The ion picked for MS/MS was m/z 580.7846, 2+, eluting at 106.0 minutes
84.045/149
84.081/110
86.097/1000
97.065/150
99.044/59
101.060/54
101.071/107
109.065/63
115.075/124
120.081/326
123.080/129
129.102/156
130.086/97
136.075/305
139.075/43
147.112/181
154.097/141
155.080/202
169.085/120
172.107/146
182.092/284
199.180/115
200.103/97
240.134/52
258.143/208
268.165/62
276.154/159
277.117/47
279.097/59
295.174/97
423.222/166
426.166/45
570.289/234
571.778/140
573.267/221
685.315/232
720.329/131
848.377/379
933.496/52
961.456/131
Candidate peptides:
- QAIYDFFEK (99%)
Modified residues: none | Chemical formula: C56H77N11O16 | Error: -0.3 ppm | Matched intensity: 79% | Bonds covered: 7 of 8 | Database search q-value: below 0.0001 | Source protein: phenylalanine--tRNA ligase (CHLRE_02g079600v5, A0A2K3E0H7) | Position in protein: 107-115 | Species: Chlamydomonas reinhardtii | Order not shown by the fragments: Q1-A2
Annotated peaks:
84.045/149 [immonium E-H2O]
84.081/110 [immonium K-NH3]
86.097/1000 [immonium L/I]
97.065/150 [?]
99.044/59 [?]
101.060/54 [?]
101.071/107 [a1]
109.065/63 [?]
115.075/124 [?]
120.081/326 [immonium F]
123.080/129 [?]
129.102/156 [y1-H2O]
130.086/97 [y1-NH3]
136.075/305 [immonium Y]
139.075/43 [?]
147.112/181 [y1]
154.097/141 [?]
155.080/202 [?]
169.085/120 [?]
172.107/146 [a2]
182.092/284 [b2-H2O]
199.180/115 [?]
200.103/97 [b2]
240.134/52 [?]
258.143/208 [y2-H2O]
268.165/62 [?]
276.154/159 [y2]
277.117/47 [FE internal]
279.097/59 [YD internal]
295.174/97 [b3-H2O]
423.222/166 [y3]
426.166/45 [YDF internal]
570.289/234 [y4]
571.778/140 [precursor-H2O++]
573.267/221 [b5-H2O]
685.315/232 [y5]
720.329/131 [b6-H2O]
848.377/379 [y6]
933.496/52 [?]
961.456/131 [y7]

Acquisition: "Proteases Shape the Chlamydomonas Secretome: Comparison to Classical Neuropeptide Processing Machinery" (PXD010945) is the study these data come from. In terms of species, the sample is from Chlamydomonas reinhardtii. Recorded for this sample: material: soluble secretome of mating gametes; extract: SDS-PAGE gel slice, tryptic digest. Protein cleavage by trypsin. Measured on Orbitrap Fusion.